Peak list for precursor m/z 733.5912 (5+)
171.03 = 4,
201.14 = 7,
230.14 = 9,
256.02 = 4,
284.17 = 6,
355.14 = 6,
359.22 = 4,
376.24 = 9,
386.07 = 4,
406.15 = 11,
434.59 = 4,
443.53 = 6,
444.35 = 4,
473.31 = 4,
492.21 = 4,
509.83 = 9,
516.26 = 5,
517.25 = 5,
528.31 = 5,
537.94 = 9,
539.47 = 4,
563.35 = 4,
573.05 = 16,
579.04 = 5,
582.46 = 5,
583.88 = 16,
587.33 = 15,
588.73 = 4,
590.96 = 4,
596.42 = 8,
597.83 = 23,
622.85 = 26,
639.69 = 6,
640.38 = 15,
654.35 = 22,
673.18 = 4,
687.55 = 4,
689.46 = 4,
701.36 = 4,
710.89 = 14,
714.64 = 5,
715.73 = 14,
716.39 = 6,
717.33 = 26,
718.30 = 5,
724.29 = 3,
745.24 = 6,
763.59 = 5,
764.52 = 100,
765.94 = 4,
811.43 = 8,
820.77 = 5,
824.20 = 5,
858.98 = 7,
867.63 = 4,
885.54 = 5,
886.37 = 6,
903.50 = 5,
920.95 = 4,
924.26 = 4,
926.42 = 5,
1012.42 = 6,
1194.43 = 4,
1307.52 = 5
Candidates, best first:
- [TMT6plex]-FHDTSS[Phospho]PLLISGTSAAELPWAVK[TMT6plex]PEDK[TMT6plex] - moderate, 75%
- [TMT6plex]-FHDTS[Phospho]SPLLISGTSAAELPWAVK[TMT6plex]PEDK[TMT6plex] - very weak, 15%
- [TMT6plex]-FHDT[Phospho]SSPLLISGTSAAELPWAVK[TMT6plex]PEDK[TMT6plex] - very weak, 10%
Same sequence; the site is what is uncertain.
Taxon: Homo sapiens | Observed mass: 3662.920 Da
Identified fragments for the first candidate: 376.24 y1, 473.31 y2-H2O, 492.21 b7-H3PO4(2+), 537.94 y5(2+), 587.33 y6(2+), 597.83 b8(2+), 622.85 y7(2+), 654.35 b9(2+), 710.89 b10(2+), 715.73 y8(2+), 717.33 y4, 718.30 y4 iso1, 764.52 y9(2+), 885.54 y11(2+), 886.37 b6-H3PO4, 1194.43 b8, 1307.52 b9

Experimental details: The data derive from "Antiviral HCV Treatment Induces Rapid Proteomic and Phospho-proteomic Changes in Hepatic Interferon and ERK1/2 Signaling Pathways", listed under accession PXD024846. Material from Homo sapiens was analysed. Conditions of this sample: material: liver biopsy; clinical group: chronic hepatitis C virus infection; treatment: before and after direct-acting antiviral therapy mixed in TMT plex. Measurements were performed with Orbitrap Fusion as the instrument. Low-resolution MS/MS; allow 0.5 m/z on fragment masses.